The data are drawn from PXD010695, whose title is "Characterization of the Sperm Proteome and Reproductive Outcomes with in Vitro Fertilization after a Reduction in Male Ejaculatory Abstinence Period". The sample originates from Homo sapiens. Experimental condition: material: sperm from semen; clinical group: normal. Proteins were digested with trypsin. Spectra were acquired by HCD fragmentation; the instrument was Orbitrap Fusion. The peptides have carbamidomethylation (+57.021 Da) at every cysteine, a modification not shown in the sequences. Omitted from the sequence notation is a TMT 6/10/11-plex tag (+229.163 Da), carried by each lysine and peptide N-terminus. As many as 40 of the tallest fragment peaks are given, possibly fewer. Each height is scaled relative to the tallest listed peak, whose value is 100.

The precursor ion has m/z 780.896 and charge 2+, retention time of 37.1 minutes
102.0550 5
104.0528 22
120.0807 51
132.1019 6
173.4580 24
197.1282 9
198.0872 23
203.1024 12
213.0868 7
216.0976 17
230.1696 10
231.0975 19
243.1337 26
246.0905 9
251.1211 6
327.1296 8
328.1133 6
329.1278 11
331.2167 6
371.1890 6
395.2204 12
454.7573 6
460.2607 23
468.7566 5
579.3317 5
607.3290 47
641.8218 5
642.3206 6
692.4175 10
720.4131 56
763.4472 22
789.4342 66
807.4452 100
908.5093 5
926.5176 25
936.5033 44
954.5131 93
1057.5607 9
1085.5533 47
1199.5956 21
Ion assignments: 102.0550 = immonium E | 104.0528 = immonium M | 120.0807 = immonium F | 132.1019 = y_1+ | 198.0872 = internal NT-H2O | 203.1024 = internal TE-CO | 213.0868 = internal TE-H2O | 216.0976 = internal NT | 230.1696 = tag ion | 231.0975 = internal TE | 243.1337 = y_2-H2O+ | 246.0905 = internal MN | 331.2167 = b_1+ | 460.2607 = b_2+ | 579.3317 = a_3+ | 607.3290 = b_3+ | 692.4175 = a_4+ | 720.4131 = b_4+ | 789.4342 = b_5-H2O+ | 807.4452 = b_5+ | 926.5176 = a_6+ | 936.5033 = b_6-H2O+ | 954.5131 = b_6+ | 1057.5607 = a_7+ | 1085.5533 = b_7+ | 1199.5956 = b_8+
Top hit: TEFLSFMNTEL 99%
Matched intensity: 85%; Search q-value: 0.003; Organism: Homo sapiens; Precursor neutral mass: 1559.777 Da; Cleavage: one end was not made by the enzyme; Order not fixed by the main ion series: T9-E10